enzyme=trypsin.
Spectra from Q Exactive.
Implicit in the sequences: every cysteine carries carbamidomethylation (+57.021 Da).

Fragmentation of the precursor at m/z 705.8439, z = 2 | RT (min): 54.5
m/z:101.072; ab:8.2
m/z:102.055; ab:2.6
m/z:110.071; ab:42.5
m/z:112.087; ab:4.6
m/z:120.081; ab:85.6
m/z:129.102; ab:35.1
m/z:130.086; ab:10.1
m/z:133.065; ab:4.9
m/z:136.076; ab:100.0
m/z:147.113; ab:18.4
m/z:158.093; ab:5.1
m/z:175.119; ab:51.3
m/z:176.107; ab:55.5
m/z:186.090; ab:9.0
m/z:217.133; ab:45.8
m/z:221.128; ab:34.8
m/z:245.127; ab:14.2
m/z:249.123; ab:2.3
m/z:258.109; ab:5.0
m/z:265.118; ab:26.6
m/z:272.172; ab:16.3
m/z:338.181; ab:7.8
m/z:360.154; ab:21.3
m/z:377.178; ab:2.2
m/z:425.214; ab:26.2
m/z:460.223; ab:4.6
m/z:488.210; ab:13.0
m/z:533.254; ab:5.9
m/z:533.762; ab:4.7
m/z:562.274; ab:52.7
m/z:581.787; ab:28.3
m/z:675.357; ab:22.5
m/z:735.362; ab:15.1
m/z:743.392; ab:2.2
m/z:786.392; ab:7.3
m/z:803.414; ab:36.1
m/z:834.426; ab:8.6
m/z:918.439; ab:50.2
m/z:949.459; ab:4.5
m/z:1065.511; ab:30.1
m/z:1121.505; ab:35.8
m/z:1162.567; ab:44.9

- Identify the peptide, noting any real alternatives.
  FTPFDQIHSYR
Match probability: 99%

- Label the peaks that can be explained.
  136.08 = imm. Y; 120.08 = imm. F; 562.27 = y4; 175.12 = y1; 918.44 = y7; 217.13 = PF-CO internal; 1162.57 = y9; 110.07 = imm. H; 803.41 = y6; 221.13 = a2; 1065.51 = y8; 581.79 = y9^2; 425.21 = y3; 675.36 = y5; 360.15 = PFD internal; 245.13 = PF internal; 488.21 = PFDQ internal; 101.07 = imm. Q; 338.18 = y2; 786.39 = y6-NH3; 533.25 = y8^2; 158.09 = y1-NH3; 112.09 = imm. R-NH3; 249.12 = b2

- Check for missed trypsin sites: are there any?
  There are none.

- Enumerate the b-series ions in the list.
  b2.